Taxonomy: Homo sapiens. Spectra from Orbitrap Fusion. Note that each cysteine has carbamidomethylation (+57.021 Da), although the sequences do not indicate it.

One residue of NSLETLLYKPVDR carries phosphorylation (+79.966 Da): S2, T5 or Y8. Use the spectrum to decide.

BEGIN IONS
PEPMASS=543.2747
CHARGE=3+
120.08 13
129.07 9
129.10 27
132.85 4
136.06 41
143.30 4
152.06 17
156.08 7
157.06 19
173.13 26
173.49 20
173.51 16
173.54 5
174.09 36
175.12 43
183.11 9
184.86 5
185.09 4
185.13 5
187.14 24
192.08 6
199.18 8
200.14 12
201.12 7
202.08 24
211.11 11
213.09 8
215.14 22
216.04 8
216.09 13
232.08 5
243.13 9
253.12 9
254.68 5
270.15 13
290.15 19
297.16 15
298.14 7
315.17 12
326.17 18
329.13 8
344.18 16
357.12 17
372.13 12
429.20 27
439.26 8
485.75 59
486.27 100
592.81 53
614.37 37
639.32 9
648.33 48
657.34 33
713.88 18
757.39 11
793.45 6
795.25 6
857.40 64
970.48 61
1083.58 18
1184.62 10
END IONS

It sits on Y8: NSLETLLY(ph)KPVDR. Evidence: y7++ at 485.75, y6 at 857.40 and y7 at 970.48. Fits Y8. Does not fit T5. Looking at y7++ at 485.75, y6 at 857.40 and y7 at 970.48, the match is with Y8, not with S2.

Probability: 0.99
Assigned peaks: {"y1": 175.12, "y2": 290.15, "y4": 486.27, "y5": 614.37, "y6": 857.40, "y6++": 429.20, "y7": 970.48, "y7++": 485.75, "y8": 1083.58, "y9": 1184.62, "y9++": 592.81, "y10++": 657.34, "y11++": 713.88, "y12++": 757.39, "b2": 202.08, "b3": 315.17, "y10-H2O++": 648.33, "b3-H2O": 297.16, "b3-NH3": 298.14, "a2": 174.09, "internal SL-CO": 173.13, "internal SL-H2O": 183.11, "internal TL-CO": 187.14, "internal SL": 201.12, "internal TL": 215.14, "internal LE": 243.13, "internal LET-H2O": 326.17, "internal LY(ph)-CO": 329.13, "internal LET": 344.18, "internal LY(ph)": 357.12, "internal Y(ph)K": 372.13, "immonium Y(ph)": 216.04}